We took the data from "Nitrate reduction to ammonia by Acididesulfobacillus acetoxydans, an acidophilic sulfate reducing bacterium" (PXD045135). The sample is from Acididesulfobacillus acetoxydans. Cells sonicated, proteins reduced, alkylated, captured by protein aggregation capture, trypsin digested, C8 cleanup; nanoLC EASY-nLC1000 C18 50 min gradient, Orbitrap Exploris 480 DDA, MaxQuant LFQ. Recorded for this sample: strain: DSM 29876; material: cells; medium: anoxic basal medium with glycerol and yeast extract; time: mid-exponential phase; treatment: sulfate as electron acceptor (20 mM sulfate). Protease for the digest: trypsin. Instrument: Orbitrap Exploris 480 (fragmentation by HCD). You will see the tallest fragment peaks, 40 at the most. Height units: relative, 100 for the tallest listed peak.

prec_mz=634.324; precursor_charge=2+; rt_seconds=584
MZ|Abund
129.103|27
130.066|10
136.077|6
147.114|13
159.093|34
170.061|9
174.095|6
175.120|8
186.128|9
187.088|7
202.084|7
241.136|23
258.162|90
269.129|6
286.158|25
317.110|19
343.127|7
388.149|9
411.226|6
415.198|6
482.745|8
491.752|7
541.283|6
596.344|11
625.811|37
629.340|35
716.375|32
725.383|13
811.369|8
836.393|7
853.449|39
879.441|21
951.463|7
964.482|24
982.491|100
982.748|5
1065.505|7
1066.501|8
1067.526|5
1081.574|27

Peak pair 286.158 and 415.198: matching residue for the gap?
Difference 129.040, in line with glutamate (E) (residue mass 129.043).

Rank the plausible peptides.
WVEGAEGKTYK
Posterior probability: 99%

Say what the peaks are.
- 982.49: y9
- 258.16: a2
- 853.45: y8
- 625.81: precursor-NH3^2
- 159.09: Imm-W
- 129.10: y1-H2O
- 286.16: b2
- 964.48: y9-H2O
- 725.38: y6
- 147.11: y1
- 596.34: y5
- 482.75: y9-H2O^2
- 491.75: y9^2
- 415.20: b3
- 136.08: Imm-Y
- 541.28: y10^2
- 411.23: y3

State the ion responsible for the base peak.
The ion observed at m/z 982.491 is y9. It represents the last 9 residues (EGAEGKTYK), charge 1+.

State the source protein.
Aldehyde dehydrogenase B (DEACI_0771, A0A8S0WW96), residues 17 to 27.

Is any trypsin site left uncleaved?
The sequence shows 1: after K8.